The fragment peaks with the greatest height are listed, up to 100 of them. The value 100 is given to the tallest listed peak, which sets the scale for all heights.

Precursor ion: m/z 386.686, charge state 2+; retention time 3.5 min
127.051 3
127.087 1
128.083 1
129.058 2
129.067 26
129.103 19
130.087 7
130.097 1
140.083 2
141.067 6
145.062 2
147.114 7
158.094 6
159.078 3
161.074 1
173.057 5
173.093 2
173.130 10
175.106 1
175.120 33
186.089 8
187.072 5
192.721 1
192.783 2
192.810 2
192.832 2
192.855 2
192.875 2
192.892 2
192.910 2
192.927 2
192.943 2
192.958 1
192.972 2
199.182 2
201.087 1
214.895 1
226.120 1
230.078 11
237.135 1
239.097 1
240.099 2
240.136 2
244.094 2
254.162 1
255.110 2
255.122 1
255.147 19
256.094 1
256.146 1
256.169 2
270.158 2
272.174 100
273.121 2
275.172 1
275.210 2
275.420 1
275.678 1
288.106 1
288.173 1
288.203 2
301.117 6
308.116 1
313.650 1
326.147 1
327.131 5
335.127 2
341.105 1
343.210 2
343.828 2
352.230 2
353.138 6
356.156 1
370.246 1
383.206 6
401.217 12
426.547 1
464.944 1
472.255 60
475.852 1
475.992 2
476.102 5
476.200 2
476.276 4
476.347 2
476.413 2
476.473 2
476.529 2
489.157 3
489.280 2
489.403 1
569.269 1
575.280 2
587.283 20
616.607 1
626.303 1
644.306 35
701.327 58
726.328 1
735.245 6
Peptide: AGGDAEPR (confidence 0.90); DGGAEAPR (confidence 0.05)
Explained intensity: 70%
Cleavages seen: 7 of 7
Peak identities under the best match:
b2: 129.07
int(GD-28): 145.06
a3: 158.09
int(DA-28): 159.08
int(GD): 173.06
int(AE-28): 173.09
y1: 175.12
b3: 186.09
int(DA): 187.07
int(AE): 201.09
int(GGD): 230.08
int(GDA): 244.09
y2-18: 254.16
y2-17: 255.15
y2: 272.17
a4: 273.12
b4: 301.12
y6-18^2+: 313.65
y3-18: 383.21
y3: 401.22
y4: 472.26
y5-18: 569.27
y5: 587.28
y6: 644.31
y7: 701.33

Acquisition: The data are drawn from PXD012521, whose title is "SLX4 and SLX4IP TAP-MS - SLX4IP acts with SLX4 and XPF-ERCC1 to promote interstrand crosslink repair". The biological material was derived from Homo sapiens. Recorded for this sample: strain: HEK293T; material: cells; treatment: mitomycin C; dose: 100 ng/ml; time: 24 h; extract: tandem affinity purification (streptavidin and S-protein beads). Proteins were proteolysed with trypsin. Peptides were fragmented with HCD and the spectra were recorded on Q Exactive.